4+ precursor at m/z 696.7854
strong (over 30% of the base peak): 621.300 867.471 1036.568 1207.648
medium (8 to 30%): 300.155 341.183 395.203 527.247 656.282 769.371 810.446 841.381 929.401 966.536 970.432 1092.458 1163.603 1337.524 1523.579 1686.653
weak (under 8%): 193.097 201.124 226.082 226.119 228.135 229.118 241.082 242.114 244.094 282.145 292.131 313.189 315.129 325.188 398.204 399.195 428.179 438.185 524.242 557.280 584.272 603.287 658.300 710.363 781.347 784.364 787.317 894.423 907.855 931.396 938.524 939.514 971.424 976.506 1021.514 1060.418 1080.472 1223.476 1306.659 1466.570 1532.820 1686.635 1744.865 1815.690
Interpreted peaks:
- 395.203: y3 +GYR
- 524.242: y4 +E
- 621.300: y5 +P
- 784.364: y6 +Y
- 841.381: y7 +G
- 970.432: y8 +E
- 438.185: b3 +YHH
- 787.317: b6 +EGY
- 1060.418: b9 +SEG
- 1223.476: b10 +Y
- 1337.524: b11 +N
- 1466.570: b12 +E
- 1523.579: b13 +G
- 1686.653: b14 +Y
- 907.855: b15²⁺ +Q
- 603.287: y5-H2O
- 1080.472: y9-H2O
- 315.129: int QEG
ID: YHHEGYSEGYNEGYQEGYPEGYR, near certain
Formula: C124H158N32O43 | Intensity explained: 34% | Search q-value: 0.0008 | From protein: Inactive carboxypeptidase-like protein X2 isoform X1 (aebp1b, F1RAC0) | Measured neutral mass: 2783.112 Da | Order not shown by the fragments: Y1-H3, E4-Y6, S7-G9, G21-R23

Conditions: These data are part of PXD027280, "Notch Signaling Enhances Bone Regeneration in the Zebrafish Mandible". Source organism: Danio rerio. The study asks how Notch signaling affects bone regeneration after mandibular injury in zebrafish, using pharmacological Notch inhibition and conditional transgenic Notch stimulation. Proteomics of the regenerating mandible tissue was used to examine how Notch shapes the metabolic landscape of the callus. The sample: material: regenerating mandible tissue. Digestion: trypsin. The mass spectrometer was Q Exactive HF. The software merged each recognised isotope cluster into one peak at charge 1.